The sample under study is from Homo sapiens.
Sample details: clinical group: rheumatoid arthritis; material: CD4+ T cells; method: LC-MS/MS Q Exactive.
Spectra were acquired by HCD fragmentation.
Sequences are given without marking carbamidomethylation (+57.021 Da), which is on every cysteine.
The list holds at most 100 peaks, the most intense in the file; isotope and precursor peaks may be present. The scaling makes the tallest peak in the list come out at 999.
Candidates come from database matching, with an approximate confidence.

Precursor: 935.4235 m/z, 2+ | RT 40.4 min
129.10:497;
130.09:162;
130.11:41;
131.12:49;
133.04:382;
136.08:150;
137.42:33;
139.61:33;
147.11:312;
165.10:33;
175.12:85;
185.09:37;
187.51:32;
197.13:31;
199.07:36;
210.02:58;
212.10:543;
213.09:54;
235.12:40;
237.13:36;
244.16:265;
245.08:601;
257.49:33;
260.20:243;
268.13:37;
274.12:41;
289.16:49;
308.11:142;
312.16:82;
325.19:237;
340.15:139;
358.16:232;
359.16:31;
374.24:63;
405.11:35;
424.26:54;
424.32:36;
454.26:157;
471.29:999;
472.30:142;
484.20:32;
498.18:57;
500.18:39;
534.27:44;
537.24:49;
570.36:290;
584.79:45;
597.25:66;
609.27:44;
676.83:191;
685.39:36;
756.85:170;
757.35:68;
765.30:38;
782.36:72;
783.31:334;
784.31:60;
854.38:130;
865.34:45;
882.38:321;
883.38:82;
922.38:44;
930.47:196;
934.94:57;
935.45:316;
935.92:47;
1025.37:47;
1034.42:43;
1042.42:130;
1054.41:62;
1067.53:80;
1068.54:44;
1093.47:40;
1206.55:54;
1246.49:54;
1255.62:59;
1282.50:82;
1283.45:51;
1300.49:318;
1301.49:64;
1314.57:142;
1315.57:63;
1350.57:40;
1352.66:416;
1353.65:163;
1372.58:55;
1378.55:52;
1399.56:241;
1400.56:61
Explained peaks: 147.11 (y1 +K); 260.20 (y2 +I); 374.24 (y3 +N); 471.29 (y4 +P); 570.36 (y5 +V); 685.39 (y6 +D); 930.47 (y8 +NM); 1067.53 (y9 +H); 534.27 (y9++); 584.79 (y10++ +T); 1255.62 (y11 +S); 1352.66 (y12 +P); 676.83 (y12++); 756.85 (y13++ +C); 245.08 (b2 +ED); 358.16 (b3 +I); 1054.41 (b9); 1300.49 (b11 +MD); 1399.56 (b12 +V); 129.10 (y1-H2O); 130.09 (y1-NH3); 454.26 (y4-NH3); 340.15 (b3-H2O); 500.18 (b4-H2O); 922.38 (b8-H2O); 1282.50 (b11-H2O); 1283.45 (b11-NH3); 185.09 (int(PS)); 197.13 (int(VP)); 212.10 (int(PN)); 274.12 (int(IC)); 312.16 (int(DVP)); 325.19 (int(PNI)); 498.18 (int(HNMD)); 537.24 (int(PSTHN)); 133.04 (C(cam) immonium); 130.11 (y1-H2O 13C); 472.30 (y4 13C); 757.35 (y13++ 13C); 1301.49 (b11 13C); 1400.56 (b12 13C)
Possible sequences:
1) EDICPSTHNMDVPNIK - 99%
Modified residues: only the fixed ones; Monoisotopic mass: 1868.8397 Da; Matched intensity: 66%; Order taken from the database: E1-D2